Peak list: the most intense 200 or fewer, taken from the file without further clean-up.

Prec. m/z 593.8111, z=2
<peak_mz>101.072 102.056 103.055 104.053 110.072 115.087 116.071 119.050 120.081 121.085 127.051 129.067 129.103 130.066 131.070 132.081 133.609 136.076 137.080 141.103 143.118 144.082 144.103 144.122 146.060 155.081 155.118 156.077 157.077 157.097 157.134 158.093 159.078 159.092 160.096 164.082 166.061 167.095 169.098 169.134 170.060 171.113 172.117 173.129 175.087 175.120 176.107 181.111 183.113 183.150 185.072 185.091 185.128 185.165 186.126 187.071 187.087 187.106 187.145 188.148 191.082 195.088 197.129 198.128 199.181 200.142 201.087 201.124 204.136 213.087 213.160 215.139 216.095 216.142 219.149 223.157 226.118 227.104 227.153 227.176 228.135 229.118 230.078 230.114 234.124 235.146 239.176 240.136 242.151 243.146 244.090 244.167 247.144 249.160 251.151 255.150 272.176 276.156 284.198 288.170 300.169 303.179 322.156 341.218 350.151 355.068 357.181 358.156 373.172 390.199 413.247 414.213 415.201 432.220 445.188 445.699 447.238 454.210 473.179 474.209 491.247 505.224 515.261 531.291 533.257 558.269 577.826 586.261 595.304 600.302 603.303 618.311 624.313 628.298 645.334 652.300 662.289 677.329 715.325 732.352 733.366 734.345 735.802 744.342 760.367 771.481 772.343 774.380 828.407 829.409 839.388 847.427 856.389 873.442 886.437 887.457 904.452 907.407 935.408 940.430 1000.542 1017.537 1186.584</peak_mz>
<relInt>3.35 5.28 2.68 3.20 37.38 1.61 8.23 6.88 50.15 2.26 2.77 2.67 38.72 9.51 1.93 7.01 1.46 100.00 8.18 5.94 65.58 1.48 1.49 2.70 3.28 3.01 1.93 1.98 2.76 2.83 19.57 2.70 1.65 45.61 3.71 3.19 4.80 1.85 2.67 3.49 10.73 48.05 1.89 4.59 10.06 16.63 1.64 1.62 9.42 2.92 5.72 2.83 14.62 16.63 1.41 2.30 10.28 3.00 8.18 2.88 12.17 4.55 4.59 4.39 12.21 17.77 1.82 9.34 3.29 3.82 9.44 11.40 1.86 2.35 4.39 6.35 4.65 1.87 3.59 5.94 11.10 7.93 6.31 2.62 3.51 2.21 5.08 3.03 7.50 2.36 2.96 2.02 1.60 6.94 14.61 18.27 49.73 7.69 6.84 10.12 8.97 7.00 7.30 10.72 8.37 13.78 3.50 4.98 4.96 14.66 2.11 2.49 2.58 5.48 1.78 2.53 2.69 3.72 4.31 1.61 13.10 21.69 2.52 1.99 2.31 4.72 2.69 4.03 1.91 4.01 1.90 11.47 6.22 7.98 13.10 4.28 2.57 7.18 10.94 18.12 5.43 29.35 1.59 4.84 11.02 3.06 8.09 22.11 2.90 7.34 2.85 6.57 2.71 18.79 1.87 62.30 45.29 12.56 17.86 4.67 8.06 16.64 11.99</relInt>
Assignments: -
Ranked matches: unassigned
Measured neutral mass: 1185.608 Da

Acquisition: The sample comes from Bacillus subtilis subsp. subtilis str. 168. Sample details: strain: 168. For digestion, trypsin was used. MS/MS acquired on Q Exactive.